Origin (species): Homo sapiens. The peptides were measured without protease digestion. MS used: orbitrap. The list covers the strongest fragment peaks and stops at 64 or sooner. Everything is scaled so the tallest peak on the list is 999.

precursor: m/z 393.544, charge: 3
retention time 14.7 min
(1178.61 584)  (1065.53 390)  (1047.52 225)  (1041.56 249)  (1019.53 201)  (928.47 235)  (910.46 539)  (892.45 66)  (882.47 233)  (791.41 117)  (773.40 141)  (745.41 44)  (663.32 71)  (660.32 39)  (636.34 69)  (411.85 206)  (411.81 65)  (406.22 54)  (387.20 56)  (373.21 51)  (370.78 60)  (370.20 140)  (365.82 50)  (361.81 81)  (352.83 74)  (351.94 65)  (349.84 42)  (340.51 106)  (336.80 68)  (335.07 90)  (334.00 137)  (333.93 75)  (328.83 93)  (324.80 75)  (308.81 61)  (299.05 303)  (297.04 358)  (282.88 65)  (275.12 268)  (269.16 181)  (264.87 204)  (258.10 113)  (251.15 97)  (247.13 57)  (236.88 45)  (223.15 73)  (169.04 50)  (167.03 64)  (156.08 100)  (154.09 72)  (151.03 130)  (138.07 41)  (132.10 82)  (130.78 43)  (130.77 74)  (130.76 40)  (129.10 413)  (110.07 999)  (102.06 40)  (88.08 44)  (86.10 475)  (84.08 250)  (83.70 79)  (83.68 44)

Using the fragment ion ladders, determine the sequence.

The precursor m/z of 393.544 at charge 3+ translates to a neutral mass of 1177.610 Da.

y series, C-terminal end first, starting from the mass of water plus a proton (19.018):
y1 132.10: +113.08 = L/I
y2 269.16: +137.06 = H
y3 406.22: +137.06 = H
y5 663.32: +257.10 = a gap that fits A + W, or E + Q (order open)
y6 791.41: +128.09 = K
y8 1041.56: +250.15 = a gap that fits H + L/I (order open)
Subtract the last y ion from the whole peptide (MH+): 137.06 = H

Reading from the N-terminal end, the b series starts at a proton (1.007):
b2 275.12: +274.11 = a mass that would fit H + H
b? 773.40: +498.28 = a gap, not read here
b? 910.46: +137.06 = H
b? 1047.52: +137.06 = H
Step from the last b ion to MH+ less water: 113.09 = L/I

Between the cleavages of b 275.12 and y 1041.56, by the precursor mass: 137.06 = H
Between the cleavages of b 275.12 and y 791.41, by the precursor mass: 113.09 = L/I

Result: HHLK[gap 257.10]HHL, incomplete where a mass is shown. L is written for L/I.

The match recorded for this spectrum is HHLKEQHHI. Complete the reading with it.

257.10 = EQ (calculated 257.101)
Total: 1177.610 Da calculated, 1177.610 Da from the precursor.

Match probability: 99%
Labelled peaks: immonium K-17 84.08, immonium L/I 86.10, immonium E 102.06, immonium H 110.07, y1 132.10, b2^2 138.07, a2 247.13, y2-18 251.15, y2 269.16, b2 275.12, b3-18 370.20, b6^2 387.20, y3 406.22, y5 663.32, a6 745.41, b6 773.40, y6 791.41, a7 882.47, b7-18 892.45, b7 910.46, a8 1019.53, y8 1041.56, b8 1047.52, precursor 1178.61